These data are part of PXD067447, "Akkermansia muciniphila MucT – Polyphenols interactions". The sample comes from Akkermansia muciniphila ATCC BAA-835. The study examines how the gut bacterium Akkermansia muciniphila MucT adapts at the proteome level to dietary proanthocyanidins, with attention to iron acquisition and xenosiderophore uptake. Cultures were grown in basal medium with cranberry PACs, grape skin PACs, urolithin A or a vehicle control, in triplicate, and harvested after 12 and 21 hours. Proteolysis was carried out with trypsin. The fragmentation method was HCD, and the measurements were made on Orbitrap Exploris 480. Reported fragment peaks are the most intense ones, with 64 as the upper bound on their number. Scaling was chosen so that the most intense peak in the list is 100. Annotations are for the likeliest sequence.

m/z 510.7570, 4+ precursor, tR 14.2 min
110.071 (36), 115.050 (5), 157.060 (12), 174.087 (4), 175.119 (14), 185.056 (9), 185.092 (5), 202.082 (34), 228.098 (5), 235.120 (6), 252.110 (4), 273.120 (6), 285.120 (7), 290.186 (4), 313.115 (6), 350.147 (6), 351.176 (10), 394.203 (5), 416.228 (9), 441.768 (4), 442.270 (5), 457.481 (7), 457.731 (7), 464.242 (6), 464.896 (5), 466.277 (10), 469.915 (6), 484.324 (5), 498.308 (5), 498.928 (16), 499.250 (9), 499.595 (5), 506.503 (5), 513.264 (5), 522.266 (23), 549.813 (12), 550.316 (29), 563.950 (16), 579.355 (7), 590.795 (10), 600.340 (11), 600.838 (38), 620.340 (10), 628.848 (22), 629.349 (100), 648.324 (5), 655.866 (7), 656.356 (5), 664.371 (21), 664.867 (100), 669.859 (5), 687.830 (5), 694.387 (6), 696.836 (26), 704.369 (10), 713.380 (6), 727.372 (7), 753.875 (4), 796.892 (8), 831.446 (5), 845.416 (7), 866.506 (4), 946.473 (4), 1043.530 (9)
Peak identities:
ion	m/z
y1	175.119
y3	466.277
y4	579.355
y4^2	290.186
y5	694.387
y6	831.446
y6^2	416.228
y7	946.473
y8	1043.530
y8^2	522.266
y9^2	590.795
y9^3	394.203
y11^2	696.836
y11^3	464.896
y13^2	796.892
y14^2	845.416
y14^3	563.950
y15^4	457.481
b3	351.176
b9^2	499.250
y8-18^2	513.264
y11-18^2	687.830
precursor-17^4	506.503
internal PDH	350.147
immonium H	110.071
y15^4 M+1	457.731
Interpretation: VNHPSLPDHPDHDLYKR (confident, 99%)
Mods: none; Molecular formula: C90H134N28O27; Source protein: O-acetylhomoserine/O-acetylserine sulfhydrylase (Amuc_2013, B2UP52); Species: Akkermansia muciniphila; Precursor neutral mass: 2038.999 Da; Order not fixed by the main ion series: V1-N2, S5-L6, P7-D8, Y15-K16